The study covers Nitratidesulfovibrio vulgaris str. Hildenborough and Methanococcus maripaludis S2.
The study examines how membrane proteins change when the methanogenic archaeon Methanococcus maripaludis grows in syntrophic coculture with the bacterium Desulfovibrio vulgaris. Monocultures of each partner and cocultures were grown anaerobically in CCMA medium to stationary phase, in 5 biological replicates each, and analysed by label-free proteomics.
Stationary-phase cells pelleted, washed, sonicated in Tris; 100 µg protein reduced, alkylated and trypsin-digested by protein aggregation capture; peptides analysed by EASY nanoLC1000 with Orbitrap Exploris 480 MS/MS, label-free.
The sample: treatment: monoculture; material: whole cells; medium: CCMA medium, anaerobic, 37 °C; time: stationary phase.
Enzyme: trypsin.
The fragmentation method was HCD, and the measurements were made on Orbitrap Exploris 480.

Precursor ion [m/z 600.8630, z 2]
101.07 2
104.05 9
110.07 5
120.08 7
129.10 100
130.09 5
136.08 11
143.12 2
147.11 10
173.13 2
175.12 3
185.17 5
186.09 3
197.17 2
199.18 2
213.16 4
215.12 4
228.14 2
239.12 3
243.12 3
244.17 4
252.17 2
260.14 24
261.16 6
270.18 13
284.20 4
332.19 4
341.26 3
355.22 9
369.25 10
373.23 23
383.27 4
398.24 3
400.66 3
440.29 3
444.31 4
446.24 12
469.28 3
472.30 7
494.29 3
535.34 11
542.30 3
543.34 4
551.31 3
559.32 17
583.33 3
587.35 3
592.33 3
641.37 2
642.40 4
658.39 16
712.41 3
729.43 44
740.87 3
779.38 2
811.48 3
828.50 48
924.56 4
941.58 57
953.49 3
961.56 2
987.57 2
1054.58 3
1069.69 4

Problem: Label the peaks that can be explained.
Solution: imm M (104.05), y1-H2O (129.10), y1-NH3 (130.09), y1 (147.11), int(LV-CO) (185.17), int(NA) (186.09), int(LV) (213.16), int(LN) (228.14), b2-NH3 (243.12), b2 (260.14), y2 (261.16), int(VAV) (270.18), int(LVA) (284.20), y3 (332.19), int(KLV) (341.26), b3-H2O (355.22), b3 (373.23), int(LVAV) (383.27), int(AVLN) (398.24), y4 (446.24), b4 (472.30), y10++ (535.34), y5-NH3 (542.30), b5 (543.34), y5 (559.32), y6-NH3 (641.37), b6 (642.40), y6 (658.39), y7-NH3 (712.41), y7 (729.43), y8 (828.50), y9-NH3 (924.56), y9 (941.58), y10 (1069.69)

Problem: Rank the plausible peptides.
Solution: MKLVAVLNANK
P(correct): 99%

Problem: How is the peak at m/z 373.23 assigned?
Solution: m/z 373.23: b3, the first 3 residues (MKL), charge 1+.

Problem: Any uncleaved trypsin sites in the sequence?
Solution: The missed-cleavage count is 1, with no cut after K2.

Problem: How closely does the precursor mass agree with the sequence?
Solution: Using the theoretical m/z of 600.8603, one obtains an error of +4.5 ppm.